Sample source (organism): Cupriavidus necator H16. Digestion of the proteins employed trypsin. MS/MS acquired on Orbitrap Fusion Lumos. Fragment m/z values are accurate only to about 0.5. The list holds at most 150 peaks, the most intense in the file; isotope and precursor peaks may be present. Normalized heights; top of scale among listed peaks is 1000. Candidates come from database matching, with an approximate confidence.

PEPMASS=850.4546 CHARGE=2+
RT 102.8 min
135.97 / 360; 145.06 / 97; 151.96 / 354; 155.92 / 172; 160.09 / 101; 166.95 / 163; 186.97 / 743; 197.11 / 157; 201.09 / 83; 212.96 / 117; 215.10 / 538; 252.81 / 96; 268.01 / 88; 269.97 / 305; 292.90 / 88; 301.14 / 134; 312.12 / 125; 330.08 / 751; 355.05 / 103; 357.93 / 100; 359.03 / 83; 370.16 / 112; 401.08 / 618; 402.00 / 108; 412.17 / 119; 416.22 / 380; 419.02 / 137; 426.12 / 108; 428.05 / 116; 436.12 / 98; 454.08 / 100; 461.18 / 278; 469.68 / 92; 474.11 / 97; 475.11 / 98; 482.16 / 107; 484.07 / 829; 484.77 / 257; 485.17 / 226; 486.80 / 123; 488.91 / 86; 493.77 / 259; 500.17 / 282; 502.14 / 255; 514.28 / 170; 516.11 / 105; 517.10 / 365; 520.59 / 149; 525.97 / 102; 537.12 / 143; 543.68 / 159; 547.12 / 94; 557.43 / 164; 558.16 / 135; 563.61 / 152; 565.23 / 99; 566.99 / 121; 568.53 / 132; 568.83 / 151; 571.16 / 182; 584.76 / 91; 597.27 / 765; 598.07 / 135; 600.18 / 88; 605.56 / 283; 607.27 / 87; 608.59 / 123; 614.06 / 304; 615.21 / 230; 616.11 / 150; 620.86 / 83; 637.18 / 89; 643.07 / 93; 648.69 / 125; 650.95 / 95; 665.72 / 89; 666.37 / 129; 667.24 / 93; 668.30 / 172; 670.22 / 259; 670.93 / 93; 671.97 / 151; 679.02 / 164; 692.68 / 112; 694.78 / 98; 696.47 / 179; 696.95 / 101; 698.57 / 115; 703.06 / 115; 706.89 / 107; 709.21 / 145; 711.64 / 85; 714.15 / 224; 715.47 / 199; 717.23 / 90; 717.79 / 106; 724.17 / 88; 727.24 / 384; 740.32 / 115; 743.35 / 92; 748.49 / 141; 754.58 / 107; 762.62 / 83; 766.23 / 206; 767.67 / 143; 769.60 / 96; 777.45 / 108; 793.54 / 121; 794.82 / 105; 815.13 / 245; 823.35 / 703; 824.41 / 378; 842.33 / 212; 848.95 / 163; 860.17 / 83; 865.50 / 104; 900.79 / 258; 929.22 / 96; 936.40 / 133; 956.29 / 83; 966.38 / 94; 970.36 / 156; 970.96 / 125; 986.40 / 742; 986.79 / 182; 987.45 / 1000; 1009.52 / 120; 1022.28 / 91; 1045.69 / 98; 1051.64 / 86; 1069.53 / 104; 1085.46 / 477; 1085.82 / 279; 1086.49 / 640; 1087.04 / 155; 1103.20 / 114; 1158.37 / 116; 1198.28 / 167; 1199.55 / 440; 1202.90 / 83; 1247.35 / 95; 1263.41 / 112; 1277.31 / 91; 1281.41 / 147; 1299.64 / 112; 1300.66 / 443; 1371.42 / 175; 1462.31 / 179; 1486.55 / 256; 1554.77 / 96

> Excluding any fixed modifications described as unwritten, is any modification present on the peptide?
No, none to report.

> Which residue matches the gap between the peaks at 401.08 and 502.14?
The peaks are 101.06 apart, matching threonine (T) with residue mass 101.05.

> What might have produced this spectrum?
DVDATIVYGVNHGVLK 0.99

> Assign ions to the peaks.
* 416.22 = y4+
* 766.23 = y7+
* 823.35 = y8+
* 986.40 = y9+
* 1085.46 = y10+
* 1299.64 = y12+
* 215.10 = b2+
* 330.08 = b3+
* 401.08 = b4+
* 502.14 = b5+
* 714.15 = b7+
* 197.11 = b2-H2O+
* 312.12 = b3-H2O+
* 484.07 = b5-H2O+
* 597.27 = b6-H2O+
* 186.97 = a2+
* 474.11 = a5+
* 135.97 = Y immonium
* 402.00 = b4+ iso1
* 598.07 = b6-H2O+ iso1
* 824.41 = y8+ iso1

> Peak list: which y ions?
y4, y7, y8, y9, y10 and y12.

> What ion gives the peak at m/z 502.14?
At m/z 502.14 the ion is b5+, which denotes the first 5 residues (DVDAT), charge 1+.

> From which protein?
Glyceraldehyde-3-phosphate dehydrogenase, chromosomal (cbbGC, P50321), residues 129 to 144; the same sequence is also encoded elsewhere (other genes: 1).

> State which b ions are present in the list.
b2, b3, b4, b5 and b7.